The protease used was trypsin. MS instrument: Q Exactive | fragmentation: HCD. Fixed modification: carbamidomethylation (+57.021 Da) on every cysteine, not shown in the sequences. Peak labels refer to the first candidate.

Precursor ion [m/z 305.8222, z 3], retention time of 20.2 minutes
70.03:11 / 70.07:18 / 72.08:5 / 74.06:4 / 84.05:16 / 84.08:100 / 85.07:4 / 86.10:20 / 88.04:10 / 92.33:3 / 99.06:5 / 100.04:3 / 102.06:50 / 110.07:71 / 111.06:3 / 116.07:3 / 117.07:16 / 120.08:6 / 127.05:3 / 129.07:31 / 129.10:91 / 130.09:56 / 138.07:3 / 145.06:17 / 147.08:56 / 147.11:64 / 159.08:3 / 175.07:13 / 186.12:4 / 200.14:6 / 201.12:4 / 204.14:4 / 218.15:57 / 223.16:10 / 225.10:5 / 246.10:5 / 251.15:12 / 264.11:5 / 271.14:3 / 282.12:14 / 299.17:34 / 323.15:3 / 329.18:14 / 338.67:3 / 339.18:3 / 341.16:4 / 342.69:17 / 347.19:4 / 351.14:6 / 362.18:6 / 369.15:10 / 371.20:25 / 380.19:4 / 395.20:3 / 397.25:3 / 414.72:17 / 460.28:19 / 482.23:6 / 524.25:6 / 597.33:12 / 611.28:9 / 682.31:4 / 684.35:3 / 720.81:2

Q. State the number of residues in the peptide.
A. A total of 9 residues.

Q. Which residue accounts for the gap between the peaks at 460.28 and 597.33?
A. It works out to 137.05, which fits histidine (H) (residue mass 137.06).

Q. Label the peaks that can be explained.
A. [(84.08, "K-17 immonium"), (129.10, "y_1-18"), (110.07, "H immonium"), (147.11, "y_1"), (218.15, "y_2"), (147.08, "a_2"), (130.09, "y_1-17"), (102.06, "E immonium"), (299.17, "y_5(2+)"), (371.20, "y_7(2+)"), (86.10, "L/I immonium"), (460.28, "y_4"), (145.06, "internal SG"), (342.69, "y_6(2+)"), (414.72, "y_8(2+)"), (84.05, "E-18 immonium"), (117.07, "internal SG-28"), (329.18, "y_3-18"), (282.12, "internal GSH"), (175.07, "b_2"), (251.15, "internal HL"), (597.33, "y_5"), (223.16, "internal HL-28"), (369.15, "internal SGSH"), (362.18, "internal HLE-18"), (200.14, "y_2-18"), (264.11, "internal GSH-18"), (225.10, "internal SH"), (347.19, "y_3"), (380.19, "internal HLE"), (201.12, "y_2-17"), (74.06, "y_1(2+)"), (395.20, "internal GSHL"), (127.05, "internal SG-18")]

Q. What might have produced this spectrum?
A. SSGSHLEAK
How sure: 0.99

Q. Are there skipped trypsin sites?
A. Missed sites: 0.

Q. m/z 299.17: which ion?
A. mz=299.17; ion=y_5(2+); description=the last 5 residues (HLEAK), charge 2+

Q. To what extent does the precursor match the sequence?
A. The deviation from the calculated m/z of 305.8225 is -1.1 ppm.

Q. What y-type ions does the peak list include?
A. y1, y2, y3, y4, y5, y6, y7 and y8.